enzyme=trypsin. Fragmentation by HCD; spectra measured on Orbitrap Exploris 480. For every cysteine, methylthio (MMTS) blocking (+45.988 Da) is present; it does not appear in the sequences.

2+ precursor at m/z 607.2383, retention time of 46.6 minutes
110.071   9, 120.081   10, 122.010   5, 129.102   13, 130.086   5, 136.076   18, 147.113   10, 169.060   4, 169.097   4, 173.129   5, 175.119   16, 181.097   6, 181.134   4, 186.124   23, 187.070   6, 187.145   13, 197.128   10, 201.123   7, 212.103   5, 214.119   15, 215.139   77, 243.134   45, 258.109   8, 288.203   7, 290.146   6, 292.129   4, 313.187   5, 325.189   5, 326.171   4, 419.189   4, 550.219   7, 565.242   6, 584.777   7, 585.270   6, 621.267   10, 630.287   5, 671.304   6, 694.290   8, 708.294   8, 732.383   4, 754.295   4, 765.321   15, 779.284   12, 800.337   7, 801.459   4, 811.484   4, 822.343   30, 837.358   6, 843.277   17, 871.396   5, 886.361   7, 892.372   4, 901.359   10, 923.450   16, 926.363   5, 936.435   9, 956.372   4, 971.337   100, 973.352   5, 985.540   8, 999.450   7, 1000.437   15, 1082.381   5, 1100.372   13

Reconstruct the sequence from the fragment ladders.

The precursor appears at m/z 607.2383 with charge 2+; its neutral mass is 1212.462 Da.

Here is the y series, read from the C-terminus and starting from water plus a proton (19.018):
y1 175.119: +156.101 = R
y2 290.146: +115.027 = D
y3 419.189: +129.043 = E
y5 621.267: +202.078 = maybe A + M, or D + S, or T + T; order not shown
y6 708.294: +87.027 = S
y7 765.321: +57.027 = G
y8 822.343: +57.022 = G
y9 971.337: +148.994 = C(+45.99)
y10 1100.372: +129.035 = E
Step from the final y ion to the whole peptide (MH+): 113.10 = L/I

Result: LECGGS[gap 202.078]EDR, incomplete where a mass is shown. L = Leu or Ile.

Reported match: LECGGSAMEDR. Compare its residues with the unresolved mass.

202.078 = AM (calculated 202.078)
Peptide mass: 1212.457 Da (calculated).

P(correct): 0.99
Peak identities: y1 (175.119), a2 (215.139), b2 (243.134), y2 (290.146), y3 (419.189), y5 (621.267), y6 (708.294), y7 (765.321), y8 (822.343), y9 (971.337), y10 (1100.372)